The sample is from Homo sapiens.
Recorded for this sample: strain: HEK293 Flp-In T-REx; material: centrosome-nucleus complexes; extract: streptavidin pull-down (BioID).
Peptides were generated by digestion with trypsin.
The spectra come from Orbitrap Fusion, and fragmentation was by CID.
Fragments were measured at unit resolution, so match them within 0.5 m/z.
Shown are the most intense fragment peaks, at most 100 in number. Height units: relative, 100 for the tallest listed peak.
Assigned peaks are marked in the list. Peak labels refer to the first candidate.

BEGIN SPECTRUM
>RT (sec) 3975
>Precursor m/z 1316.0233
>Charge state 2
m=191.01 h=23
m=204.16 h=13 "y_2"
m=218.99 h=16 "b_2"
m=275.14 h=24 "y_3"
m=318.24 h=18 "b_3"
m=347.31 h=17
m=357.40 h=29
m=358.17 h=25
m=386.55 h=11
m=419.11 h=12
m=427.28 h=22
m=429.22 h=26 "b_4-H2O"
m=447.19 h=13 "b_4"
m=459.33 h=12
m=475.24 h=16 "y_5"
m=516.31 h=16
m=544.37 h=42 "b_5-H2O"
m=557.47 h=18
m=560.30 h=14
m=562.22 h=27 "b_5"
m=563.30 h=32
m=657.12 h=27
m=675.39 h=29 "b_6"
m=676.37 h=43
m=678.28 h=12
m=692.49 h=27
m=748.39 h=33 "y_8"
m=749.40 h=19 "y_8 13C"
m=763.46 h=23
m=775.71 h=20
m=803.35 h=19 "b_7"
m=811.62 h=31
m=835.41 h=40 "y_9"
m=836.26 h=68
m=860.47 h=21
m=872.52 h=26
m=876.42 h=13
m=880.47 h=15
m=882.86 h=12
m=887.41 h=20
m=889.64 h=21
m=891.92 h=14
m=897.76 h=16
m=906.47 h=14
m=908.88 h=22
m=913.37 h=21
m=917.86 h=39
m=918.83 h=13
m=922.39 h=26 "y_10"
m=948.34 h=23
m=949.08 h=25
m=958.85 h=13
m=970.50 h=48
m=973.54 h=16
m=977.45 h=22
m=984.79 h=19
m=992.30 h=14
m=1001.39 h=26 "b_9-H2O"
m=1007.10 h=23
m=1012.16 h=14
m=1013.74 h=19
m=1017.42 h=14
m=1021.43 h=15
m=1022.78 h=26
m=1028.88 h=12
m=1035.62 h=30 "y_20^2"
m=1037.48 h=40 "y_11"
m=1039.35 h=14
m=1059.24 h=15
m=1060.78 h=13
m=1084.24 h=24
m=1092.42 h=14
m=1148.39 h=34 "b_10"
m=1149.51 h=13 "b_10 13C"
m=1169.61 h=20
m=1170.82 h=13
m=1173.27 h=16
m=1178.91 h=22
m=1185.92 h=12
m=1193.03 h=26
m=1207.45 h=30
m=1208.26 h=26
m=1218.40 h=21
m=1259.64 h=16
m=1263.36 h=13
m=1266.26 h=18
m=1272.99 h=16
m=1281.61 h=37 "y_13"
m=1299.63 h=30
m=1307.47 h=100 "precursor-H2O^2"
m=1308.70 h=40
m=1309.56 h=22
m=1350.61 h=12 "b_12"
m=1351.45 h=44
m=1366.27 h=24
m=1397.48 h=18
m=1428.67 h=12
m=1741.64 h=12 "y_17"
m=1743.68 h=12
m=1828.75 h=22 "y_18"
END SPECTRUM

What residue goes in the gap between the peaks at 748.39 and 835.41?
Here the gap is 87.02, a match for serine (S) with its residue mass of 87.03.

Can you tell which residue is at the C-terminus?
Lysine, written K.

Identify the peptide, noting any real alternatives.
SMVEDLQSEESDEDDSSSGEEAAGK (firm)

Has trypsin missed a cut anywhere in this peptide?
No missed cleavages.

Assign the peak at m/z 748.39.
That's y_8 at m/z 748.39, in other words the last 8 residues (SGEEAAGK), charge 1+.